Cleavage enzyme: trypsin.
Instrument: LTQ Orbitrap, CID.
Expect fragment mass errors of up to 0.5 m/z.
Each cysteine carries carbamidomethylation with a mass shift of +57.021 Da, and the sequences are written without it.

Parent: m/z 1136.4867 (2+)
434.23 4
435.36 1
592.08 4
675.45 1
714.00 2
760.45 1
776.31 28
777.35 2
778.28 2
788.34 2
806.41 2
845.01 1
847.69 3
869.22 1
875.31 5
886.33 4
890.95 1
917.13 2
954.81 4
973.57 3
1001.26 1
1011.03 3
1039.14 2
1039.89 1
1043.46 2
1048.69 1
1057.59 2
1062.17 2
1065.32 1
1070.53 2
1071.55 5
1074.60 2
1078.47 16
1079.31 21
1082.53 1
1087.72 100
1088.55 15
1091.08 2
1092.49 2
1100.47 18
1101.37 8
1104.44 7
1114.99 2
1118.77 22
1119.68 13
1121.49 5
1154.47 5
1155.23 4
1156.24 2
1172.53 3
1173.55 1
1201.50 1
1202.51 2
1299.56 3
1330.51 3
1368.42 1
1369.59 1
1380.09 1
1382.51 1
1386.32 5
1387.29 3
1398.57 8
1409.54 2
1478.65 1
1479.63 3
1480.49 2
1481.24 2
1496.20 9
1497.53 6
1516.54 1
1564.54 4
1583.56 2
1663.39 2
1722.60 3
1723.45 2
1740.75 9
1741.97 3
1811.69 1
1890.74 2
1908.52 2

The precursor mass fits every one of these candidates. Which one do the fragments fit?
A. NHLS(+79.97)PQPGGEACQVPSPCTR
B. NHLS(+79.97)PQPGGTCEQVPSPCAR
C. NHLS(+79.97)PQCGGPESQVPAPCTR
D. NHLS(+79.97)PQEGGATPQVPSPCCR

D; NHLS(+79.97)PQEGGATPQVPSPCCR. Matched b and y ion counts: 6 for A, 5 for B, 5 for C and 14 for D.

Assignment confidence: 0.99
Fragment ions: [(1087.72, "precursor-H3PO4++"), (776.31, "y6"), (1079.31, "y19++"), (1100.47, "y9"), (1740.75, "y16"), (1398.57, "b14-H3PO4"), (1101.37, "y9 M+1"), (1497.53, "y14-H2O"), (875.31, "y7"), (1154.47, "b11-H2O"), (886.33, "b7"), (592.08, "y4"), (434.23, "b4-H3PO4"), (1172.53, "b11"), (1011.03, "y18++"), (973.57, "b10-H3PO4"), (1479.63, "b14-NH3"), (1299.56, "b13-H3PO4"), (1043.46, "a10"), (777.35, "y6 M+1"), (788.34, "b7-H3PO4"), (1480.49, "b14-NH3 M+1"), (1478.65, "b14-H2O"), (435.36, "b4-H3PO4 M+1"), (1173.55, "b11 M+1")]